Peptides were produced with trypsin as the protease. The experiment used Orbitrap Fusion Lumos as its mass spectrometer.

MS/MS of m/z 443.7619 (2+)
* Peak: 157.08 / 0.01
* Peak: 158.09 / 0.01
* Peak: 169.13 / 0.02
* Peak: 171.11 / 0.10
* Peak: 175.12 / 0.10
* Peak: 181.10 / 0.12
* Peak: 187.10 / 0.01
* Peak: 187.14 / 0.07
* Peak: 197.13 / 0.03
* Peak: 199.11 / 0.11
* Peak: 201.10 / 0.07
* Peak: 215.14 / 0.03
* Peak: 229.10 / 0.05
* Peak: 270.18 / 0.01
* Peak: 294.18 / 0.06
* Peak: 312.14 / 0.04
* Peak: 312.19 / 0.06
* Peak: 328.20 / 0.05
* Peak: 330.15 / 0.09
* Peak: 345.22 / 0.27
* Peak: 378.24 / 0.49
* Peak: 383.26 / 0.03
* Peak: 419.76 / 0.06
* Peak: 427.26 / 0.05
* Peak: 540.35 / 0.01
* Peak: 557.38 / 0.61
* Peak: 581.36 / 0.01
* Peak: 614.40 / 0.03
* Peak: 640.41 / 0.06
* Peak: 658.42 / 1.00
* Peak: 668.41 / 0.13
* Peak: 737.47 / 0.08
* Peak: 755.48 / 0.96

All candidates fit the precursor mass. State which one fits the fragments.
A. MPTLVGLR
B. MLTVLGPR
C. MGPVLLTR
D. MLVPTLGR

Option A.

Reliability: almost certain
Assigned peaks: 158.09 is y1-NH3, 171.11 is GL internal, 175.12 is y1, 181.10 is PT-H2O internal, 187.14 is TL-CO internal, 197.13 is TL-H2O internal, 199.11 is PT internal, 201.10 is a2, 215.14 is TL internal, 229.10 is b2, 270.18 is LVG internal, 294.18 is PTL-H2O internal, 312.14 is b3-H2O, 312.19 is PTL internal, 328.20 is y3-NH3, 330.15 is b3, 345.22 is y3, 378.24 is y7++, 383.26 is LVGL internal, 427.26 is y4-NH3, 540.35 is y5-NH3, 557.38 is y5, 581.36 is PTLVGL internal, 640.41 is y6-H2O, 658.42 is y6, 737.47 is y7-H2O, 755.48 is y7